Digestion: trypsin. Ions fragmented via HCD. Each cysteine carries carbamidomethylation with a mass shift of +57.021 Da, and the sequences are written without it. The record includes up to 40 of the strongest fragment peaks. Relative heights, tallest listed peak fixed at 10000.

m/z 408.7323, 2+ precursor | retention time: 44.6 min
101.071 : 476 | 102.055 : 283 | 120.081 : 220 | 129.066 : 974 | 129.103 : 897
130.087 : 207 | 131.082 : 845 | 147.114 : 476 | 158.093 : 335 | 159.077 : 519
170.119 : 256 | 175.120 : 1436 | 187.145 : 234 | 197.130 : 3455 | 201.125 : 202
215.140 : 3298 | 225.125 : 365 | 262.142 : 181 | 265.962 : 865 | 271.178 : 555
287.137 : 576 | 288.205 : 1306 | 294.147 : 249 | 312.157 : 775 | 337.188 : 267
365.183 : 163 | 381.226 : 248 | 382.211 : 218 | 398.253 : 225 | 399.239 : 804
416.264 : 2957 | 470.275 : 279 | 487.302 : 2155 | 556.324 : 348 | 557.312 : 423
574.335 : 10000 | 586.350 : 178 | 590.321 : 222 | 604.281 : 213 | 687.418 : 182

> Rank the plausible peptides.
EISAQIR (prob. 98%)

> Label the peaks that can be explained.
101.071 (Q immonium) | 102.055 (a1) | 131.082 (internal SA-CO) | 158.093 (y1-NH3) | 159.077 (internal SA) | 175.120 (y1) | 201.125 (internal IS) | 215.140 (a2) | 225.125 (b2-H2O) | 271.178 (y2-NH3) | 287.137 (internal SAQ) | 288.205 (y2) | 312.157 (b3-H2O) | 398.253 (y3-H2O) | 399.239 (y3-NH3) | 416.264 (y3) | 470.275 (y4-NH3) | 487.302 (y4) | 556.324 (y5-H2O) | 557.312 (y5-NH3) | 574.335 (y5) | 687.418 (y6)